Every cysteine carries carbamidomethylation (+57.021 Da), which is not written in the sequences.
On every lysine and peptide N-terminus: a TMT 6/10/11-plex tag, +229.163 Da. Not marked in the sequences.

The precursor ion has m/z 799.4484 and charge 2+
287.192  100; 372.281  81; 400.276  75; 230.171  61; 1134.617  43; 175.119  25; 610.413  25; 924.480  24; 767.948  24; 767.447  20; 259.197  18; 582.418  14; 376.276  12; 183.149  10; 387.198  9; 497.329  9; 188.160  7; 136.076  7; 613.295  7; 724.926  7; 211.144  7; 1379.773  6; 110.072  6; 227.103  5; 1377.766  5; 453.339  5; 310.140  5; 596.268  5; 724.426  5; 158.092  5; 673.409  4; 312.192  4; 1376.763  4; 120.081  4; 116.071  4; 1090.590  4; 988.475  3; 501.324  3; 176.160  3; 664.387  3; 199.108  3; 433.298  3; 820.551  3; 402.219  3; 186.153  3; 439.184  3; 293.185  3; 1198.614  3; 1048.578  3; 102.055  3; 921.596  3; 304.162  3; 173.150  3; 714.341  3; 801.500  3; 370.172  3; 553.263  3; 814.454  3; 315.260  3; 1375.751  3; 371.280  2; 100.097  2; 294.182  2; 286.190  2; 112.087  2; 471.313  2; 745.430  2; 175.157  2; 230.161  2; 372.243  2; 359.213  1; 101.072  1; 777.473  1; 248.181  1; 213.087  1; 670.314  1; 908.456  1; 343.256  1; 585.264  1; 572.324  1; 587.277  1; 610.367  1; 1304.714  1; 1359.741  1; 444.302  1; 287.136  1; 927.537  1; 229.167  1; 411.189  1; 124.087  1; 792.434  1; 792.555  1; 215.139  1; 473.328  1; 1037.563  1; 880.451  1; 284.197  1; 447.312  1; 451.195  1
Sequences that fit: {"GIPIPITPEM[Oxidation]ER": "very strong"}
Modifications: oxidation on M10
Cleavages seen: 9 of 11
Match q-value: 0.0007
From protein: Nebulin (Neb, A0A571BF58)
Position in protein: 7075-7086
Species: Mus musculus
Precursor neutral mass: 1596.882 Da
Order not fixed by the main ion series: P5-I6, P8-E9
Labelled peaks:
175.119,y1
304.162,y2
451.195,y3
988.475,y8
1198.614,y10
287.192,b1
400.276,b2
497.329,b3
610.413,b4
820.551,b6
921.596,b7
158.092,y1-NH3
287.136,y2-NH3
387.198,y3-CH4SO
613.295,y5-CH4SO
714.341,y6-CH4SO
924.480,y8-CH4SO
1037.563,y9-CH4SO
1134.617,y10-CH4SO
259.197,a1
372.281,a2
582.418,a4
792.555,a6
767.447,p-CH4SO^2
183.149,IP-CO internal
199.108,TP internal
211.144,IP internal
215.139,IT internal
227.103,PE internal
294.182,PIT-H2O internal
312.192,PIT internal
102.055,immonium E
112.087,immonium R-NH3
230.171,intact tag
767.948,p-CH4SO^2 13C

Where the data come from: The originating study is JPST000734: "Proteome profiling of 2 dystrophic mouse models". Source species: Mus musculus. Conditions of this sample: strain: C57BL/6 background; material: tibialis anterior muscle; health: mixed: healthy and Duchenne muscular dystrophy models; time: 16 weeks of age; multiplexed genotypes: wild type, mdx, mdx52 (3 mice each); fraction: IEF fraction 55. The proteins underwent trypsin digestion. Setup: Q Exactive, HCD.